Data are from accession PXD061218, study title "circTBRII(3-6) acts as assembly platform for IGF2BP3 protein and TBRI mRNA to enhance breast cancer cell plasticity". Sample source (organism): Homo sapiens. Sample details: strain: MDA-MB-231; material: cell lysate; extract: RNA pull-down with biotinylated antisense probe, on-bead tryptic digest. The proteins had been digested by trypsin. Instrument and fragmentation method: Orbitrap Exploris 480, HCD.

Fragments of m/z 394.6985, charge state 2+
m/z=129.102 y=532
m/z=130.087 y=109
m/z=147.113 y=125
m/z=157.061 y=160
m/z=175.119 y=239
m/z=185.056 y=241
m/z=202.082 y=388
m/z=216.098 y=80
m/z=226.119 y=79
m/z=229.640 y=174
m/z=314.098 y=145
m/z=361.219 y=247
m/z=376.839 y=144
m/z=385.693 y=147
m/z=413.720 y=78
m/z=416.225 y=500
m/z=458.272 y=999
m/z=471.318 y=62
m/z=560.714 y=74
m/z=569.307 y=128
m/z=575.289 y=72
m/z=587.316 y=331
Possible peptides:
1. SNEPSVR (good)
Error: +0.0 ppm | Matched intensity: 60% | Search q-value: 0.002 | Species: Homo sapiens | Stretches of unproven order: S1-N2, S5-V6
Matched peaks: y(4) (458.272), b(2) (202.082), y(5) (587.316), y(3) (361.219), b(2)-NH3 (185.056), y(1) (175.119), y(4) 2+ (229.640), precursor-H2O 2+ (385.693), b(3)-NH3 (314.098), y(5)-H2O (569.307)